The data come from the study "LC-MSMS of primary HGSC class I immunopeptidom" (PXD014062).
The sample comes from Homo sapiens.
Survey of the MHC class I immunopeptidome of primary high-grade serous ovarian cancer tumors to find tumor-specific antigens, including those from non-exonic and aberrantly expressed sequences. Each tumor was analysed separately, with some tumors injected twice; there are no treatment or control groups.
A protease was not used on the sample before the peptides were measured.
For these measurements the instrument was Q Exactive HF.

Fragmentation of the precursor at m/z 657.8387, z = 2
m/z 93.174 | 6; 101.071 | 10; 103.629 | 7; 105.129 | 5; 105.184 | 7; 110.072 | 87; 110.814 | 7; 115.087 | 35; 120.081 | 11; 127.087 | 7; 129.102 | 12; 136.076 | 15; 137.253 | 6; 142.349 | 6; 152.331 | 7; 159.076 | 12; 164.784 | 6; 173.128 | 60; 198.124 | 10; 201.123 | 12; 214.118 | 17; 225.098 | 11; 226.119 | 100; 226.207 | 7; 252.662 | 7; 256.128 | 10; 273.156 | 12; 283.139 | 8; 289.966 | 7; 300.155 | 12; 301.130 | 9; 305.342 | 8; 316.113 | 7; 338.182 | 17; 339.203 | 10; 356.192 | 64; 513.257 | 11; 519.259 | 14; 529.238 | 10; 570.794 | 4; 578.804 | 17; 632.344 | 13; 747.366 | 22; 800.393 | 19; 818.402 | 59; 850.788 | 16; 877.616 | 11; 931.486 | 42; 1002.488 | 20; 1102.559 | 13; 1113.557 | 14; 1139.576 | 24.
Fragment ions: 356.192 = y3 +HSL, 519.259 = y4 +Y, 632.344 = y5 +L, 747.366 = y6 +D, 818.402 = y7 +A, 931.486 = y8 +L, 578.804 = y10(2+) +PQ, 159.076 = b2 +TG, 256.128 = b3 +P, 201.123 = y2-H2O, 338.182 = y3-H2O, 800.393 = y7-H2O, 1139.576 = y10-NH3, 198.124 = PQ-CO internal, 225.098 = HS internal, 226.119 = PQ internal, 283.139 = GPQ internal, 300.155 = LAD internal, 301.130 = YH internal, 339.203 = PQL internal, 529.238 = DLYH internal, 101.071 = immonium Q, 110.072 = immonium H, 136.076 = immonium Y
Shortlist:
- TGPQLADLYHSL, probability 99%
Theoretical neutral mass: 1313.6616 Da | Error: +1.0 ppm | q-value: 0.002 | Source protein: Enolase 1 (ENO1, P00924) | Residues: 275-286 | Protein's organism: Saccharomyces cerevisiae | Residues whose order the peaks leave open: T1-G2, H10-L12